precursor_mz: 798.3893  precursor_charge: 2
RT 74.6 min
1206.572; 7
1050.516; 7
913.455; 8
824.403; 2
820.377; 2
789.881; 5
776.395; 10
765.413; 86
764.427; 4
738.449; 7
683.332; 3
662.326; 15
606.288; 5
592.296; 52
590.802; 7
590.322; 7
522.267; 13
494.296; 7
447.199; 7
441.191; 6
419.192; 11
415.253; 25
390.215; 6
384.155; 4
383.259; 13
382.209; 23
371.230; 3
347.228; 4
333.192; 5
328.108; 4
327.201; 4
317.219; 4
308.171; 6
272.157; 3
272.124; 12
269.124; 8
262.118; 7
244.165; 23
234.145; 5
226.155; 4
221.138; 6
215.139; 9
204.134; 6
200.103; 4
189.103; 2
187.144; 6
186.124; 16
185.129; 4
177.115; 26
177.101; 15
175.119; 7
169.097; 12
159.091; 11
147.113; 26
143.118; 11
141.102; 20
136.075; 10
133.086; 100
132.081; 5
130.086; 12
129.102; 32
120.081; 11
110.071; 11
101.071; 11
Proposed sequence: [+57.0215]-FGQGVHHGLSEGWK
Confidence: likely
Neutral mass: 1594.764 Da
Annotated peaks: y1-H2O 129.102 | y1 147.113 | a1 177.101 | y1-NH3 130.086 | imm. F 120.081 | imm. Q 101.071 | imm. W 159.091 | imm. H 110.071 | y7 776.395 | y8 913.455 | y9 1050.516 | b2 262.118 | b4 447.199 | b11 1206.572 | y3 390.215 | y2 333.192 | y5 606.288 | precursor-NH3^2 789.881 | b6 683.332 | b7 820.377

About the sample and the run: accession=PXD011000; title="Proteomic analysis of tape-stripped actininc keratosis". Sample: Homo sapiens. Sample details: material: skin stratum corneum (tape strip); clinical group: normal skin. Digestion protease: trypsin. The mass spectrometer used was Q Exactive, with HCD as the fragmentation method.